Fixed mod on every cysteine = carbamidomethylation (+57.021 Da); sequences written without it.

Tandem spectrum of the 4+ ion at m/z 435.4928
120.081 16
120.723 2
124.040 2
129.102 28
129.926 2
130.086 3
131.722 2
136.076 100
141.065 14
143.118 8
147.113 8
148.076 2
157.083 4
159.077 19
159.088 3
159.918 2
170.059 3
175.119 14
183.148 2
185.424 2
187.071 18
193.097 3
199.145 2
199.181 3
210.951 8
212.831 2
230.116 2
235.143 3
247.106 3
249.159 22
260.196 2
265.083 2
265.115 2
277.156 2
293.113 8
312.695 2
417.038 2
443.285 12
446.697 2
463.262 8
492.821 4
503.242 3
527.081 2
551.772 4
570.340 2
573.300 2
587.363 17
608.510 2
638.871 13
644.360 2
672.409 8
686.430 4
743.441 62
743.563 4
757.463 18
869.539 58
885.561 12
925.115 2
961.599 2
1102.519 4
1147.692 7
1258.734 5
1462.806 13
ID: YLGEEYVKAVGNLRK [confident, 99%]
Modified residues: none
Cleavages seen: 9 of 14
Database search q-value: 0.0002
Protein: Serotransferrin (TF, P02787)
Position in protein: 669-683
Protein's organism: Homo sapiens
Residues whose order the peaks leave open: Y1-L2, G3-E4, G11-R14
Ions assigned: y1 = 147.11, y5 = 587.36, y6 = 686.43, y7 = 757.46, y8 = 885.56, y8^2+ = 443.29, y9^2+ = 492.82, y10 = 1147.69, y11^2+ = 638.87, y13 = 1462.81, b2 = 277.16, y1-H2O = 129.10, y1-NH3 = 130.09, y5-NH3 = 570.34, y11-H2O = 1258.73, a2 = 249.16, internal-GE-CO = 159.08, internal-GE = 187.07, internal-EY = 293.11, Y immonium = 136.08

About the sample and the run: organism=Homo sapiens. Conditions of this sample: material: cerebrospinal fluid. Digestion: trypsin. The mass spectrometer was Q Exactive. Multiply charged fragments may be listed at their singly charged m/z, since the data were charge-deconvoluted.